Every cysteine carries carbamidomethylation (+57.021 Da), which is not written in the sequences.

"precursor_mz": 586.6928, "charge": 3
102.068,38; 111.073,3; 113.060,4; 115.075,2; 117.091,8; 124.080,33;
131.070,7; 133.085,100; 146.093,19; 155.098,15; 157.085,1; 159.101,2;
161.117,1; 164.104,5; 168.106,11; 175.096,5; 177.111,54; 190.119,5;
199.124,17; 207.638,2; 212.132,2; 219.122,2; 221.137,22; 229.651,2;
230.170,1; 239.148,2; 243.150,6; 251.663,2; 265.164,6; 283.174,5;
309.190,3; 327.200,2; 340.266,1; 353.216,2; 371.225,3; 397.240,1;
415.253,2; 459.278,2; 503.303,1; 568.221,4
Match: KSAIGQRIVATLPYIK - 60%
Precursor neutral mass: 1757.057 Da
Ions assigned:
  371.225 b7^2
  212.132 y3^2

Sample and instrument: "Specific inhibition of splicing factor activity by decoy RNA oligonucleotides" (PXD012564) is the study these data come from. Species: Homo sapiens. Sample conditions: strain: HEK293; material: nuclear extract; extract: biotinylated RNA oligonucleotide pull-down. Proteolysis was carried out with trypsin. Source instrument: Q Exactive. The peak lists were processed by MaxQuant, which moves fragments of known charge to their 1+ m/z.